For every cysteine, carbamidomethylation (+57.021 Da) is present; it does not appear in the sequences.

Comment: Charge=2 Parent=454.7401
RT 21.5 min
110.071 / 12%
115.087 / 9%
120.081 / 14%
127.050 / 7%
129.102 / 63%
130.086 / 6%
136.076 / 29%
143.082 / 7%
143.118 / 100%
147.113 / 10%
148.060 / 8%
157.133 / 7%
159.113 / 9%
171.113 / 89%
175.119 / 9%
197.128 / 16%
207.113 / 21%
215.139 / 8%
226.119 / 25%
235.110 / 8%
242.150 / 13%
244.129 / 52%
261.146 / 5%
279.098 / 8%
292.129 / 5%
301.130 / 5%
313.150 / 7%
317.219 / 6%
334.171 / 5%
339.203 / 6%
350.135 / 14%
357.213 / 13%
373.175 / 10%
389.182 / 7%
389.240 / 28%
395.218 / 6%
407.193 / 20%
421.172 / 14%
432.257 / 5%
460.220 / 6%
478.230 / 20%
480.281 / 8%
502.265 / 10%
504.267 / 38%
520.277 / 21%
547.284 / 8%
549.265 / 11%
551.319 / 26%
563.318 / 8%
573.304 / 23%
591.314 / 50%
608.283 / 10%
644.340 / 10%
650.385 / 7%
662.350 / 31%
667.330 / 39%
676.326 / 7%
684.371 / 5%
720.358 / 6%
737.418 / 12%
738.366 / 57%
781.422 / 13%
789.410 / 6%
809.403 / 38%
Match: VAAYDKLE
Estimated probability: 99%
Share of listed intensity explained: 48% | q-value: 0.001 | Taxon: Homo sapiens | Cleavage: one end was not made by the enzyme | Residues whose order the peaks leave open: none
Peaks accounted for:
* 148.060 = y1
* 261.146 = y2
* 389.240 = y3
* 504.267 = y4
* 667.330 = y5
* 334.171 = y5(2+)
* 738.366 = y6
* 809.403 = y7
* 171.113 = b2
* 242.150 = b3
* 720.358 = y6-H2O
* 143.118 = a2
* 350.135 = int(AYD)
* 357.213 = int(DKL)
* 407.193 = int(YDK)
* 421.172 = int(AAYD)
* 478.230 = int(AYDK)
* 520.277 = int(YDKL)
* 136.076 = Imm-Y

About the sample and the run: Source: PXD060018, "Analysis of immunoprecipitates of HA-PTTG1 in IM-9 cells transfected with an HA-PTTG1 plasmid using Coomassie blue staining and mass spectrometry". Origin (species): Homo sapiens. Sample details: strain: IM-9; material: cells; genotype: overexpression of HA-PTTG1; treatment: anti-HA immunoprecipitation (bait HA-PTTG1); extract: anti-HA agarose immunoprecipitate, SDS-PAGE gel bands. Protein cleavage by trypsin. MS instrument: LTQ Orbitrap | fragmentation: HCD.